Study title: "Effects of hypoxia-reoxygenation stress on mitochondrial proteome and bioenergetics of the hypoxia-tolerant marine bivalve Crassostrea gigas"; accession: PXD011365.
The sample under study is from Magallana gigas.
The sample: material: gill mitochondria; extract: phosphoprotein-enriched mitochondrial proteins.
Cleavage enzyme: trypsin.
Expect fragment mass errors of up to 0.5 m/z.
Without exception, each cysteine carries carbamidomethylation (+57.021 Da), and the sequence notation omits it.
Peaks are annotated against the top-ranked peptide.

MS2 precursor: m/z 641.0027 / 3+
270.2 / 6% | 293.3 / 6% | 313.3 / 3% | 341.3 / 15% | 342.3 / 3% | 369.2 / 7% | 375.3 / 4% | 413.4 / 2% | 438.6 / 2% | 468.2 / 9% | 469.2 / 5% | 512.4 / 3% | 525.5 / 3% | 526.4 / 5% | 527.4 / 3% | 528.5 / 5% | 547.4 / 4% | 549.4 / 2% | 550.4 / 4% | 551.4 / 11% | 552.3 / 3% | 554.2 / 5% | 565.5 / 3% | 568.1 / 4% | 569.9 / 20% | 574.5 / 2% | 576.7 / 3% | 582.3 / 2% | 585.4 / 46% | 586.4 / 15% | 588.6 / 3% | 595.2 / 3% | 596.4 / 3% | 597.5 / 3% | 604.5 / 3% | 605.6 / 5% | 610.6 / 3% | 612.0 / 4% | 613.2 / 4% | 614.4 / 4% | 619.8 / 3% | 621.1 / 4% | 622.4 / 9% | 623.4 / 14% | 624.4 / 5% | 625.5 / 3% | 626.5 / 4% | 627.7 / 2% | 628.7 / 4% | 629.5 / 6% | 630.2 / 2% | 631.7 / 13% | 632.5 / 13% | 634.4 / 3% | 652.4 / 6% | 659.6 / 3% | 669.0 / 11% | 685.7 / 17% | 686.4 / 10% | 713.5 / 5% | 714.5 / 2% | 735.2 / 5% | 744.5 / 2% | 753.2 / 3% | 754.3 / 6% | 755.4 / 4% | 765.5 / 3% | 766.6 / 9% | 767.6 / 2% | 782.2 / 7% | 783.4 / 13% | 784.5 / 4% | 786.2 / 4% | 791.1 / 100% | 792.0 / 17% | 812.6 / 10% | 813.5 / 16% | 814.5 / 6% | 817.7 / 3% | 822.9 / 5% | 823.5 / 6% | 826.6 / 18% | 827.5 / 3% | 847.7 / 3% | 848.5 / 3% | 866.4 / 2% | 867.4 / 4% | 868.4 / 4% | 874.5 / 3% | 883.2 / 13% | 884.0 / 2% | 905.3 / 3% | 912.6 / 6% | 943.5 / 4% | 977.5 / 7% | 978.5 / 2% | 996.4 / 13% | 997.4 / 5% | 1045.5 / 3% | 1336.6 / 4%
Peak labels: 375.3 -> y3, 585.4 -> y5, 713.5 -> y6, 569.9 -> y9^2, 685.7 -> y11^2, 791.1 -> y13^2, 826.6 -> y14^2, 883.2 -> y15^2, 270.2 -> b3, 341.3 -> b4, 551.4 -> b6, 652.4 -> b7, 783.4 -> b8, 1045.5 -> b10, 1336.6 -> b12, 669.0 -> b12^2, 552.3 -> b6+i, 586.4 -> y5+i, 714.5 -> y6+i, 784.5 -> b8+i
Putative peptide: GVLAPLTMDM[Oxidation]YQPILSR (firm, 99%)
Calculated monoisotopic mass: 1919.9849 Da
Precursor mass error: +0.7 ppm
Bond coverage: 10 of 16
Source protein: Alpha-aminoadipic semialdehyde synthase, mitochondrial (CGI_10022642, K1Q1Q9)
Position in protein: 875-891
Protein's organism: Magallana gigas
Observed mass: 1919.986 Da